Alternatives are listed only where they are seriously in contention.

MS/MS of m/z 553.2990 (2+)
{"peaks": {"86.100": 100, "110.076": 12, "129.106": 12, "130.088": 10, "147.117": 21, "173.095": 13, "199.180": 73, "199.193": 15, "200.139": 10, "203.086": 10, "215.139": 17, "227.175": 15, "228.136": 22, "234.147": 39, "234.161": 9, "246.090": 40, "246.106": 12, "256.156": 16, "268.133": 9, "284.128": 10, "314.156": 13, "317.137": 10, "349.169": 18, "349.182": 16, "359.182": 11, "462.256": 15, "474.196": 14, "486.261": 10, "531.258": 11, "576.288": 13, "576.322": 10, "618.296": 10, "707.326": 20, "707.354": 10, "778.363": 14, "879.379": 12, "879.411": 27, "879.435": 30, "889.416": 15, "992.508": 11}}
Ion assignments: {"234.147": "y2 +SK", "349.169": "y3 +D", "462.256": "y4 +L", "576.288": "y5 +N", "707.326": "y6 +M", "778.363": "y7 +A", "879.435": "y8 +T", "992.508": "y9 +I", "227.175": "b2 +II", "130.088": "y1-NH3", "199.180": "a2"}
Top candidate: IITAMNLDSK (prob. 0.99)
Mods: none
Calculated mass: 1104.5849 Da
Share of listed intensity explained: 34%
Precursor neutral mass: 1104.583 Da

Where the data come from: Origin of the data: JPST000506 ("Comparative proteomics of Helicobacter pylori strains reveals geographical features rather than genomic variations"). The sample: organism: Helicobacter pylori. enzyme=trypsin.